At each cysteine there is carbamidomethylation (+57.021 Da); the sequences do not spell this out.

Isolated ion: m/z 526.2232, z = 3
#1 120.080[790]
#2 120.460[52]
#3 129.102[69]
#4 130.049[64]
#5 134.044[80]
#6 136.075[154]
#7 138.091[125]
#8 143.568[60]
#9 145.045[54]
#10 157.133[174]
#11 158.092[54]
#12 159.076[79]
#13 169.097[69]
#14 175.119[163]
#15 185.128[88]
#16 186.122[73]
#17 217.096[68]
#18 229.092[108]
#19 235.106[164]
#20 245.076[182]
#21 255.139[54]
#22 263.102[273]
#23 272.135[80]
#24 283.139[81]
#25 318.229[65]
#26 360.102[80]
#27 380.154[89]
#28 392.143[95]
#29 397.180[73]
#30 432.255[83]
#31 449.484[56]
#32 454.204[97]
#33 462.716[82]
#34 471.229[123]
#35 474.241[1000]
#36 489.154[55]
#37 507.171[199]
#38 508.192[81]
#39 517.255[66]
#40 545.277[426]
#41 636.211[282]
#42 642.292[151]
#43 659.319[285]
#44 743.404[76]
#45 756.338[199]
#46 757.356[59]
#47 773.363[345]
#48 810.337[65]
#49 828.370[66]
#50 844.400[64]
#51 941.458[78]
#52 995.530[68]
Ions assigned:
175.119	y1
474.241	y4
545.277	y5
659.319	y6
773.363	y7
844.400	y8
941.458	y9
471.229	y9++
263.102	b2
392.143	b3
507.171	b4
636.211	b5
158.092	y1-NH3
272.135	y2-NH3
642.292	y6-NH3
756.338	y7-NH3
462.716	y9-NH3++
235.106	a2
169.097	int PA
229.092	int NN
245.076	int DE
283.139	int PAN
360.102	int DED
397.180	int PANN
120.080	imm F
Leading candidate: FDEDEPANNAGQNR
Confidence: 0.99
PTMs: none
Molecular formula: C63H93N21O27
Matched intensity: 72%
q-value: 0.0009
Protein: Uncharacterized protein (NVIE_027010, A0A060HNE0)
Protein's organism: Nitrososphaera viennensis
Stretches of unproven order: F1-D2, G11-N13

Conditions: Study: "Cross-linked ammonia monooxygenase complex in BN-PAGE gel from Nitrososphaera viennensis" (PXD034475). In terms of species, the sample is from Nitrososphaera viennensis EN76. Experimental condition: strain: EN76; material: membrane protein complex (ammonia monooxygenase band); treatment: DSSO cross-linking; medium: freshwater medium with ammonium chloride and pyruvate, continuous culture; extract: DDM membrane extract, BN-PAGE band 7. The digest was prepared with trypsin. Precursors were fragmented using HCD; instrument: Q Exactive HF.